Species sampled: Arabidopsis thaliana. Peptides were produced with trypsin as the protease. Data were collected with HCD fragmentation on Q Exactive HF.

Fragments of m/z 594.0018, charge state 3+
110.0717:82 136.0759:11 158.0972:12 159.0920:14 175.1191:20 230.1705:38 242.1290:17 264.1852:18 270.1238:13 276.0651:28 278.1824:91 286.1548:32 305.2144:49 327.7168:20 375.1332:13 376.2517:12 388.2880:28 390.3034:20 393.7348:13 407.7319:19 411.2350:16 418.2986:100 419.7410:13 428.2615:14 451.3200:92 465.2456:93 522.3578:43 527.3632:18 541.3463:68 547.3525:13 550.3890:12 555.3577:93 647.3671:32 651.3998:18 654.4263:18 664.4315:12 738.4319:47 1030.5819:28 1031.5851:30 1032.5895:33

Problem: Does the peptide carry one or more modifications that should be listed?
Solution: Yes, the following: a TMTpro tag on the N-terminus, carbamidomethylation on C4 and a TMTpro tag on K10.

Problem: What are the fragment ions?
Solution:
451.32,y1
522.36,y2
651.40,y3
738.43,y4
418.30,b1
555.36,b2
278.18,b2^2+
654.43,b3
327.72,b3^2+
407.73,b4^2+
465.25,b5^2+
390.30,a1
527.36,a2
276.07,int C[+57.0215]D
375.13,int VC[+57.0215]D
110.07,Imm-H
305.21,cleaved tag

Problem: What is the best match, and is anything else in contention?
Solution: [+304.2071]-IHVC[+57.0215]DISEAK[+304.2071]
Posterior probability: 0.99
Other contenders: -

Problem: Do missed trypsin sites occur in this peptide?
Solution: None.